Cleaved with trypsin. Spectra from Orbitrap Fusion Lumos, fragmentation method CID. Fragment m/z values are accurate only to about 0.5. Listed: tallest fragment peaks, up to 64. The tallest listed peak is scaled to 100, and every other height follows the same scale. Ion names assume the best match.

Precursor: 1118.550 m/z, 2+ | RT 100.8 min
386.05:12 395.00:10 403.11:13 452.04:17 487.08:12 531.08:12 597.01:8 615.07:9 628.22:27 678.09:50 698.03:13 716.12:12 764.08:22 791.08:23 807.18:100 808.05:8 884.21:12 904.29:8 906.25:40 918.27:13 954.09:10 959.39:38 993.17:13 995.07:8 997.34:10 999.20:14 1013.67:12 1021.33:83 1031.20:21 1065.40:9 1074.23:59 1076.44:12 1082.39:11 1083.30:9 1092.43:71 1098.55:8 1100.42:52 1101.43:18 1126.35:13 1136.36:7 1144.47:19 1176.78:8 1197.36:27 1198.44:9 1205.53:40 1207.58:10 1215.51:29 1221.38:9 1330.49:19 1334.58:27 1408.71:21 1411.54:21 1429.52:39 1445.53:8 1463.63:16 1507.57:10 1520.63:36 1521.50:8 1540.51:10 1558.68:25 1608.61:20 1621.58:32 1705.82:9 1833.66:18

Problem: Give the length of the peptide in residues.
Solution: It contains 20 residues.

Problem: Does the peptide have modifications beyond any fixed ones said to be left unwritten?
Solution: None.

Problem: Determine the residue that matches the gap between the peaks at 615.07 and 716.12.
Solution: For a gap of 101.05, the match is threonine (T), with residue mass 101.05.

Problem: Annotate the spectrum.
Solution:
386.05: y3-NH3
403.11: y3
531.08: y4
597.01: b6-H2O
615.07: b6
678.09: y5
716.12: b7
807.18: y6
808.05: y6 iso1
884.21: b9-H2O
906.25: y7
918.27: y16++
1021.33: y8
1031.20: b10
1092.43: y9
1126.35: b11-H2O
1144.47: b11
1197.36: b12-H2O
1198.44: b12-H2O iso1
1205.53: y10
1215.51: b12
1330.49: b13
1334.58: y11
1411.54: b14-H2O
1429.52: b14
1445.53: y12-H2O
1463.63: y12
1520.63: y13
1521.50: y13 iso1
1540.51: b15-H2O
1558.68: b15
1621.58: y14
1705.82: b16
1833.66: b17

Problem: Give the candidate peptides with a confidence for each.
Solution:
- TAVETLTGEELADVEFQEVR: very high, 99%

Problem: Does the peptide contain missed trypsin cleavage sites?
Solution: No missed cleavages.

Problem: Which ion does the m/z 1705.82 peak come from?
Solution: The peak at m/z 1705.82 is the ion b16, which here means the first 16 residues (TAVETLTGEELADVEF), charge 1+.